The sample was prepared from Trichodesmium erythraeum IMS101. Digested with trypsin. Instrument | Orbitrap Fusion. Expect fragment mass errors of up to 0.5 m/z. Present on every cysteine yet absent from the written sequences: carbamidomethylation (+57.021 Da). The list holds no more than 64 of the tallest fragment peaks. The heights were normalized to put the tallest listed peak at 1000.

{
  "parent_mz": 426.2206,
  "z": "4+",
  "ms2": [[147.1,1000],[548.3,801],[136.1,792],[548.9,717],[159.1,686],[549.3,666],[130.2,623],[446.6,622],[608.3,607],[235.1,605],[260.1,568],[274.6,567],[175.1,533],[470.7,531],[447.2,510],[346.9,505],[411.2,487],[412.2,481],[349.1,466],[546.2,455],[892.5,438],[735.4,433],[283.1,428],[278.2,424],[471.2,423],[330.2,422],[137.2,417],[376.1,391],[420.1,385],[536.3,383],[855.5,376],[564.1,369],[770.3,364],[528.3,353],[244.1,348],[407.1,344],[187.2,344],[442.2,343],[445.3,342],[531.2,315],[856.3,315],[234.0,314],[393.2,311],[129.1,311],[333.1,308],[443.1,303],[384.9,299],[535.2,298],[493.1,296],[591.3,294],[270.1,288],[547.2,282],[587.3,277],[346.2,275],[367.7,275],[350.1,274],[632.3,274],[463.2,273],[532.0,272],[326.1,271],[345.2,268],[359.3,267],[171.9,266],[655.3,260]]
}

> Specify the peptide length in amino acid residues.
The peptide has 14 residues.

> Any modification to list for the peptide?
No, nothing to report.

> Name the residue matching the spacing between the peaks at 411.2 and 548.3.
Between the peaks lies a gap of 137.1, matching histidine (H), for which the residue mass is 137.1.

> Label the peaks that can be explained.
ion	m/z
immonium W	159.1
y1	175.1
b2	235.1
y5^2	367.7
y3-H2O	393.2
y3	411.2
b4	463.2
y4	548.3
y7	892.5

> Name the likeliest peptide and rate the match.
1. HPLDTFVSAWHHVR: 99%

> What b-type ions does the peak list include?
b2 and b4.

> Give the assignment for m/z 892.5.
The ion y7 gives the peak at m/z 892.5; it corresponds to the last 7 residues (SAWHHVR), charge 1+.

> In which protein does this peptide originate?
Sulfotransferase (Tery_0274, Q119R8), residues 141 to 154.